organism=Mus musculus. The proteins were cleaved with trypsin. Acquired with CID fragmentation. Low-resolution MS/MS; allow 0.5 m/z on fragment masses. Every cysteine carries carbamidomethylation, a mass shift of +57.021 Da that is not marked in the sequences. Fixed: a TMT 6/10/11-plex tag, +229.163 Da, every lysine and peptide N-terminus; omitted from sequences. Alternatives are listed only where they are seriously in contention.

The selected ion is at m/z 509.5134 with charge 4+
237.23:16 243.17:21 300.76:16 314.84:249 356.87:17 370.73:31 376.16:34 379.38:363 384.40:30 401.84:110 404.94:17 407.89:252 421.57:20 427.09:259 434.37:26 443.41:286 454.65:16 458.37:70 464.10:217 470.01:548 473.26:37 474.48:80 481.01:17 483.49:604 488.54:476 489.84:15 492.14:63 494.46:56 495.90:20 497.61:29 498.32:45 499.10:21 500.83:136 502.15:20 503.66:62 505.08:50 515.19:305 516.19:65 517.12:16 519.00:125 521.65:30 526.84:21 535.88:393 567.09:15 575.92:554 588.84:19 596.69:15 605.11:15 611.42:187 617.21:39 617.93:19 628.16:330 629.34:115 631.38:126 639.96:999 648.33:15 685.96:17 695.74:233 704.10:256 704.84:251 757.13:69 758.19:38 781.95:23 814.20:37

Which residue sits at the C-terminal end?
Lysine, symbol K.

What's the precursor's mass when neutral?
Neutral mass = 4 × (m/z − 1.00728) = 2034.024 Da.

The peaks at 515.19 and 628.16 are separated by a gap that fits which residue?
The difference is 112.97, which corresponds to leucine or isoleucine (L/I), residue mass 113.08.

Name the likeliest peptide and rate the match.
GDLLEGANAYHCEK (99%)

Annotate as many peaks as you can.
y1 (376.16), y8+++ or b6++ (407.89), y9+++ (427.09), b7++ (443.41), y10+++ (470.01), b3 (515.19), b3 isotope (516.19), b9++ (535.88), y7++ (575.92), y8++ (611.42), b10++ (617.21), b4 (628.16), b4 isotope (629.34), y9++ (639.96), y10++ (704.10), b6 (814.20)

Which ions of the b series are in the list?
b3, b4, b6, b7, b9 and b10.